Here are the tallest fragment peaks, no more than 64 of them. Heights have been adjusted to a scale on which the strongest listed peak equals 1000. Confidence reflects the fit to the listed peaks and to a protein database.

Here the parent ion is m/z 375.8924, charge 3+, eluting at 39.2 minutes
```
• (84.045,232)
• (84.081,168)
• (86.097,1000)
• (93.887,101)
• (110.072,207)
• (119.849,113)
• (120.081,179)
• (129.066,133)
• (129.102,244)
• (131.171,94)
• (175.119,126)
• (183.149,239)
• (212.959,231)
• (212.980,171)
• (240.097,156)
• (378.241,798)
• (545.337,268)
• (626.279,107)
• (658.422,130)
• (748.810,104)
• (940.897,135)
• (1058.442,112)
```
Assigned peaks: 175.119 = y1 +R; 545.337 = y4 +LEK; 658.422 = y5 +L; 378.241 = y6²⁺ +P; 240.097 = b2-H2O; 84.045 = imm(E-H2O); 84.081 = imm(K-NH3); 86.097 = imm(L/I)
First choice: EQIPLLEKR
Confidence in the match: secure
Next best: nothing close
Monoisotopic mass: 1124.6554 Da
Share of listed intensity explained: 57%
Backbone bonds with an ion: 4 of 8
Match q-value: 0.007
Protein: MMAA protein (MMAA, A6QQI8)
Location: 389-397
Organism: Bos taurus
Measured neutral mass: 1124.655 Da

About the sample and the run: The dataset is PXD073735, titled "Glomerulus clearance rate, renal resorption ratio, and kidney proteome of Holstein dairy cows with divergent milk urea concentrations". The sample was obtained from Bos taurus. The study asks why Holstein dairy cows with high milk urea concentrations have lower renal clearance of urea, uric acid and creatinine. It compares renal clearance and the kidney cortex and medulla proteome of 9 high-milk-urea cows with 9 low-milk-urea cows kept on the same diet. The protein sample was treated with trypsin for digestion. The instrument in this experiment was Q Exactive HF.